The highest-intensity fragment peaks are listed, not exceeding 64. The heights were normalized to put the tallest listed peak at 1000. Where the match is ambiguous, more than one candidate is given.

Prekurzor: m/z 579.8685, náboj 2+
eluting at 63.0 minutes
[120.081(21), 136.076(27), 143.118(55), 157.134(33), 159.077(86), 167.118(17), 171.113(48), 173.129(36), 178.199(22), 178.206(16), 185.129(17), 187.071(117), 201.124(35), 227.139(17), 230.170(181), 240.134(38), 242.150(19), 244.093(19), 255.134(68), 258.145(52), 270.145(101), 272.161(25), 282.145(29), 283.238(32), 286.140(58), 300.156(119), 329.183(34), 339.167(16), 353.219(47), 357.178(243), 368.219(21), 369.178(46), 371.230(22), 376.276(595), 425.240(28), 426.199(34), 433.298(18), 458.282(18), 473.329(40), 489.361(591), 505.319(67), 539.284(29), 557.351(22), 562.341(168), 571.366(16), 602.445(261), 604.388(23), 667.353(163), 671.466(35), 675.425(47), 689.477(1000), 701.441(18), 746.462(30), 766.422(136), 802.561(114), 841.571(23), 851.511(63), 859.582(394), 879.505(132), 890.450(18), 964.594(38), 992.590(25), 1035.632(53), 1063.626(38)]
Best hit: DAIGISLLK(+229.16)
Posterior probability: 0.99
Next best: none in contention
PTMs: a TMT 6/10/11-plex tag on K9; Elemental formula: C50[13C]4H96N11[15N]O15; Calculated mass: 1157.7223 Da; Matched intensity: 71%; Bonds covered: 7 of 8; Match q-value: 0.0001; From protein: N-acylneuraminate cytidylyltransferase (Cmas, Q99KK2)
Peaks accounted for: int. IG-CO = 143.118; int. AI-CO = 157.134; a2 = 159.077; int. IG = 171.113; int. IS-CO = 173.129; int. AI = 185.129; b2 = 187.071; int. IS = 201.124; whole tag = 230.170; int. GIS-H2O = 240.134; int. AIG = 242.150; int. GIS = 258.145; a3 = 272.161; b3-H2O = 282.145; b3 = 300.156; a4 = 329.183; b4-H2O = 339.167; b4 = 357.178; int. IGIS = 371.230; y1 = 376.276; y2 = 489.361; b6-H2O = 539.284; y3 = 602.445; y4-H2O = 671.466; y4 = 689.477; y5 = 802.561; y6-H2O = 841.571; y6 = 859.582

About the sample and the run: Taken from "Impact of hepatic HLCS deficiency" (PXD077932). The sample is from Mus musculus. Sample conditions: run type: fraction series; material: liver; genotype: Hlcs floxed; time: 24 h fasted; tmt mix: eGFP-injected control and iCre-injected Hlcs liver knockout; fraction: 4. Protein digestion was performed with trypsin. The mass spectrometer used was Orbitrap Fusion Lumos, with HCD as the fragmentation method.